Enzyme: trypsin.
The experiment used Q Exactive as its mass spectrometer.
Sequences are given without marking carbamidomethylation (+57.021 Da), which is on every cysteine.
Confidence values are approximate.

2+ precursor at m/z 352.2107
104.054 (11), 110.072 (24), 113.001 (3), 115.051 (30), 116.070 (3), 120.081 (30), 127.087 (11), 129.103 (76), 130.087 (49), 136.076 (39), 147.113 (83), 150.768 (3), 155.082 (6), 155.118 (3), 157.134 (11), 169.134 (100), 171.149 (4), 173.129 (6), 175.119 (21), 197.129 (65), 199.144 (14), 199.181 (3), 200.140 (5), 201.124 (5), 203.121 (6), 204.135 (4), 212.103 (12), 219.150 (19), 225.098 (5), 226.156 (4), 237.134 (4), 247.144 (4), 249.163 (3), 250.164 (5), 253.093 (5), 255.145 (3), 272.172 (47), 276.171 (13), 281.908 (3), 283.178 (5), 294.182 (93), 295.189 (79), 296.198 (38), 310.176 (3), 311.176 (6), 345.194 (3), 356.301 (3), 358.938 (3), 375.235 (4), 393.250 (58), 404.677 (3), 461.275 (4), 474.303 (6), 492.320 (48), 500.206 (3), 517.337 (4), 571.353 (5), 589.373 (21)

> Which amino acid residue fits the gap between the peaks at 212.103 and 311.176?
The gap comes to 99.073. The residue that fits is valine (V), residue mass 99.068.

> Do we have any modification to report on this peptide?
No modification to report.

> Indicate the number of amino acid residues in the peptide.
7 amino acid residues.

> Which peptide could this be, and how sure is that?
1. GGPVVFK, probability 0.99

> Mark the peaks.
147.113 is y1, 294.182 is y2, 393.250 is y3, 492.320 is y4, 589.373 is y5, 295.189 is y5++, 115.051 is b2, 212.103 is b3, 311.176 is b4, 129.103 is y1-H2O, 130.087 is y1-NH3, 276.171 is y2-H2O, 283.178 is a4, 127.087 is internal GP-CO, 155.082 is internal GP, 169.134 is internal PV-CO, 171.149 is internal VV-CO, 197.129 is internal PV, 199.144 is internal VV, 219.150 is internal VF-CO, 247.144 is internal VF, 296.198 is internal PVV, 120.081 is Imm-F

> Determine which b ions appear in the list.
b2, b3 and b4.

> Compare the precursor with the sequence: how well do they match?
The calculated m/z equals 352.2105; accordingly, the error equals +0.5 ppm.